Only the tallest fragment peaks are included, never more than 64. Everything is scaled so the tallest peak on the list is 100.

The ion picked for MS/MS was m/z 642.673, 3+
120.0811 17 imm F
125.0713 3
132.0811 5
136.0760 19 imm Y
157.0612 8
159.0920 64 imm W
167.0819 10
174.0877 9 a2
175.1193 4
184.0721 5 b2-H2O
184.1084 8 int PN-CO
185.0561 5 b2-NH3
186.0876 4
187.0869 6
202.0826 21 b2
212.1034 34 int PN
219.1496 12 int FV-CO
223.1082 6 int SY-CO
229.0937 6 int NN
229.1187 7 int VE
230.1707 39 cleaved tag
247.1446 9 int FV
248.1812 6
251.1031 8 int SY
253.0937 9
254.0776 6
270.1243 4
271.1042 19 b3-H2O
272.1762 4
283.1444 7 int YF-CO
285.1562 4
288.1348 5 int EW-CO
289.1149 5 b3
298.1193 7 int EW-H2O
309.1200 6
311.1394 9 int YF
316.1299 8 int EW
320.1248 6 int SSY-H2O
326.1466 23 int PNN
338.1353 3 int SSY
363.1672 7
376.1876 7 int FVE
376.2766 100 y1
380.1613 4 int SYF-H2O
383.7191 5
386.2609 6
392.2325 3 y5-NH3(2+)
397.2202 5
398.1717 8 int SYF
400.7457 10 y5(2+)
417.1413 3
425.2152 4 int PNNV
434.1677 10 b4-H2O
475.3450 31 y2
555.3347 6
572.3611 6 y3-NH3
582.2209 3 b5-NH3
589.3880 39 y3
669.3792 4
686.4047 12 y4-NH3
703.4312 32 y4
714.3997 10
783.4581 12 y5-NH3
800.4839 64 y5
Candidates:
- NSSYFVEWIPNNVK(tmt) (0.99)
Mods: a TMT 6/10/11-plex tag on K14
Formula: C87[13C]4H133N20[15N]O25
Theoretical neutral mass: 1924.9886 Da
Share of listed intensity explained: 85%
Cleavages seen: 7 of 13
Measured neutral mass: 1924.997 Da

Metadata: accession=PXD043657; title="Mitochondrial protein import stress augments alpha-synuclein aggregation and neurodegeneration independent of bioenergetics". Sample origin: Mus musculus. Experimental condition: material: spinal cord, Triton X-100 insoluble fraction; extract: 0.5% Triton X-100 insoluble fraction. The proteins had been digested by trypsin. The mass spectrometer used for acquisition was Orbitrap Fusion Lumos.